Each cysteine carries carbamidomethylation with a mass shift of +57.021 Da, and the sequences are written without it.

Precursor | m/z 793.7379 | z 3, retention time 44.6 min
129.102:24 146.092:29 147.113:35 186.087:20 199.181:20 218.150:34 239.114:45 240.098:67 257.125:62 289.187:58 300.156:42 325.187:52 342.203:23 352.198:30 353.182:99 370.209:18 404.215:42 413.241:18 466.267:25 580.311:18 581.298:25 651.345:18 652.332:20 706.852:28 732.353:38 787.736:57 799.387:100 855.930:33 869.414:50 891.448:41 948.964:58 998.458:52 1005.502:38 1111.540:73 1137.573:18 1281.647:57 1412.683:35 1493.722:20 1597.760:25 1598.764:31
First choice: QQIIDAIGQMGIIEHAQEN(deam)AAK (0.99)
Modifications: deamidation on N19; Chemical formula: C101H167N29O35S; Calculated mass: 2378.1900 Da; Share of listed intensity explained: 92%; Precursor neutral mass: 2378.192 Da; Order not shown by the fragments: G8-Q9, G11-I12, A16-E18
Assigned peaks: 147.113 (y1 +K), 218.150 (y2 +A), 289.187 (y3 +A), 404.215 (y4 +N(deam)), 732.353 (y7 +AQE), 869.414 (y8 +H), 998.458 (y9 +E), 1111.540 (y10 +I), 1281.647 (y12 +GI), 1412.683 (y13 +M), 706.852 (y13(2+)), 1597.760 (y15 +GQ), 799.387 (y15(2+)), 855.930 (y16(2+) +I), 891.448 (y17(2+) +A), 948.964 (y18(2+) +D), 1005.502 (y19(2+) +I), 257.125 (b2 +QQ), 370.209 (b3 +I), 129.102 (y1-H2O), 239.114 (b2-H2O), 240.098 (b2-NH3), 352.198 (b3-H2O), 353.182 (b3-NH3), 466.267 (b4-NH3), 580.311 (b5-H2O), 581.298 (b5-NH3), 651.345 (b6-H2O), 652.332 (b6-NH3), 1137.573 (b11-H2O), 787.736 (parent-H2O(3+)), 186.087 (int GQ), 300.156 (int IDA), 342.203 (int IID), 413.241 (int IIDA), 1598.764 (y15+i)

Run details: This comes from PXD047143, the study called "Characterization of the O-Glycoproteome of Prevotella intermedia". Taxon: Prevotella intermedia ATCC 25611 = DSM 20706. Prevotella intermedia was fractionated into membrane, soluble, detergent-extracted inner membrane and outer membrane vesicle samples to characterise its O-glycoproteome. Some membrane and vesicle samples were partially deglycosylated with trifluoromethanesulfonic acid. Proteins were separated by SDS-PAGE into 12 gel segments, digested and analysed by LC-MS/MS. The sample: strain: ATCC 25611. Proteins were subjected to digestion with trypsin. Acquired on Orbitrap Fusion Lumos.